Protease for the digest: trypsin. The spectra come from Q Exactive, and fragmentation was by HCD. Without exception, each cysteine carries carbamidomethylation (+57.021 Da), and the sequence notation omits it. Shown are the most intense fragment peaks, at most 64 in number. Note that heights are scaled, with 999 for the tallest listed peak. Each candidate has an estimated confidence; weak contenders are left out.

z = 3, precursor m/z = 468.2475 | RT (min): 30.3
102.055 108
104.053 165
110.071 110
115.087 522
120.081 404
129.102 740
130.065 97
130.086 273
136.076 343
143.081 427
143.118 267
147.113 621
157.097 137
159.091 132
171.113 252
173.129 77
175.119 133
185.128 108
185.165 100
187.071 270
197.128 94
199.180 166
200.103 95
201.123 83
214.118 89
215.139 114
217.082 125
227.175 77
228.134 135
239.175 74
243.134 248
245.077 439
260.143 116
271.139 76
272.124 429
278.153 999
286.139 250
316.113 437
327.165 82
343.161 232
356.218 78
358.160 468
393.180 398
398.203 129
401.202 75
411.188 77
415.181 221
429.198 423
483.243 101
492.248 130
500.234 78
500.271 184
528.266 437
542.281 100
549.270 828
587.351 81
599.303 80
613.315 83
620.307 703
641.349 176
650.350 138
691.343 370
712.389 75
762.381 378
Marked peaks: 278.153 -> y2, 549.270 -> y5, 129.102 -> y1-H2O, 620.307 -> y6, 147.113 -> y1, 115.087 -> int(AA-CO), 358.160 -> int(DEL), 245.077 -> int(DE), 316.113 -> int(ADE), 528.266 -> b5, 272.124 -> int(GVD), 143.081 -> int(AA), 429.198 -> int(ADEL), 393.180 -> y3, 762.381 -> y8, 691.343 -> y7, 130.086 -> y1-NH3, 187.071 -> int(AD), 143.118 -> a2, 171.113 -> b2, 286.139 -> b3, 243.134 -> int(EL), 343.161 -> int(AGVD), 415.181 -> b4, 500.271 -> a5, 641.349 -> b6, 199.180 -> int(LI-CO), 104.053 -> immonium M, 157.097 -> int(GV), 228.134 -> int(AGV), 492.248 -> y4, 217.082 -> int(DE-CO), 260.143 -> y2-H2O, 215.139 -> int(EL-CO), 185.128 -> int(IA), 102.055 -> immonium E, 200.103 -> int(AAG), 214.118 -> int(AAA), 356.218 -> int(ELI), 227.175 -> int(LI), 271.139 -> int(AAAG), 712.389 -> b7
Suggested sequence: VADELIAAAGVDMK (confident, 99%)
Intensity explained: 83% | Residues whose order the peaks leave open: V1-A2